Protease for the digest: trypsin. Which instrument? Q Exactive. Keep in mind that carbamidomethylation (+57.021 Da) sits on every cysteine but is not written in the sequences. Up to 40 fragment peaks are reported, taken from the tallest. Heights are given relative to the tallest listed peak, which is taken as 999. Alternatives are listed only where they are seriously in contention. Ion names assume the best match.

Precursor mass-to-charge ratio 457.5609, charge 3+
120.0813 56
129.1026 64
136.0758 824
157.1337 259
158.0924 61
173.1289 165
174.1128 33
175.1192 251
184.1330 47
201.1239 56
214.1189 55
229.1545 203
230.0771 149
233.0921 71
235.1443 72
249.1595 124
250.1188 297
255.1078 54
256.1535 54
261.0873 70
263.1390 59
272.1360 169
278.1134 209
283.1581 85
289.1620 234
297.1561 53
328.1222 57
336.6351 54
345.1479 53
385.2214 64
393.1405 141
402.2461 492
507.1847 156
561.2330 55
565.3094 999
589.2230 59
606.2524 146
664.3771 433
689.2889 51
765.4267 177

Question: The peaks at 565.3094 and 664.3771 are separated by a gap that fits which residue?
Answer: They sit 99.0677 apart, and that matches valine (V) (residue mass 99.0684).

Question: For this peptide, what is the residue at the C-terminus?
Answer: Arginine, symbol R.

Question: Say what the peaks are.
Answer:
  175.1192 y1+ +R
  289.1620 y2+ +N
  402.2461 y3+ +L
  565.3094 y4+ +Y
  283.1581 y4++
  664.3771 y5+ +V
  765.4267 y6+ +T
  278.1134 b2+ +NY
  393.1405 b3+ +D
  507.1847 b4+ +N
  606.2524 b5+ +V
  158.0924 y1-NH3+
  272.1360 y2-NH3+
  385.2214 y3-NH3+
  261.0873 b2-NH3+
  589.2230 b5-NH3+
  689.2889 b6-H2O+
  250.1188 a2+
  173.1289 internal VT-CO
  201.1239 internal VT
  214.1189 internal NV
  230.0771 internal DN
  235.1443 internal VY-CO
  263.1390 internal VY
  136.0758 immonium Y

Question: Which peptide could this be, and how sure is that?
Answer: {"NYDNVTVYLNR": "confident"}

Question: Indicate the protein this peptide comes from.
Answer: TonB-dependent transporter Oar (oar, P38370), residues 825 to 835; number of other genes with the same peptide: 2.

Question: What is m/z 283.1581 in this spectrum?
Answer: The ion y4++ gives the peak at m/z 283.1581; it corresponds to the last 4 residues (YLNR), charge 2+.

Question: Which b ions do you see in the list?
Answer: b2, b3, b4 and b5.

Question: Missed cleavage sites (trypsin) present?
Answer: None were missed.